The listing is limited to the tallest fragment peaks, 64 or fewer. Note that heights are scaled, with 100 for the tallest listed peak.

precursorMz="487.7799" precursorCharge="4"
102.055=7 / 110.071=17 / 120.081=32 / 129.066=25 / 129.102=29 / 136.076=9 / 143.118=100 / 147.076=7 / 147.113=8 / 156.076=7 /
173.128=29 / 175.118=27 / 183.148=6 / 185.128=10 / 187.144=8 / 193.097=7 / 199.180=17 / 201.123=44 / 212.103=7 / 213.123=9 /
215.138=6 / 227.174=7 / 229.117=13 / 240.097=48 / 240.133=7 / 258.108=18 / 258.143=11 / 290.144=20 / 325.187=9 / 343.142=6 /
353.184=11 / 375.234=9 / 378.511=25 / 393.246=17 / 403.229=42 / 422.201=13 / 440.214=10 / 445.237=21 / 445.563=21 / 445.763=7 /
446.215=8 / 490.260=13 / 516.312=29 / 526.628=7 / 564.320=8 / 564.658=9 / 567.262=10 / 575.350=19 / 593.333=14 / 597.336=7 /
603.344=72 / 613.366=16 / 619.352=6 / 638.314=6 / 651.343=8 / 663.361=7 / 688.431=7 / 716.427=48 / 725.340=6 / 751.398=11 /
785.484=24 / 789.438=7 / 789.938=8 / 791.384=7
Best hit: (+57.02)-LSINTHPSQKPLSITVR [75%]
Measured neutral mass: 1947.090 Da
Peak identities: 175.118 is y1, 375.234 is y3, 575.350 is y5, 688.431 is y6, 785.484 is y7, 393.246 is y7^2, 613.366 is y11^2, 789.438 is y14^2, 526.628 is y14^3, 564.320 is y15^3, 593.333 is y16^3, 258.143 is b2, 240.133 is b2-H2O, 353.184 is b6-H2O^2, 143.118 is a1, 110.071 is immonium H, 564.658 is y15^3 M+1, 789.938 is y14^2 M+1

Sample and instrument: This sample is of Homo sapiens origin. Experimental condition: material: blood plasma; clinical group: intubated premature infant with lung injury. Proteolysis: trypsin. The spectra come from Q Exactive, and fragmentation was by HCD.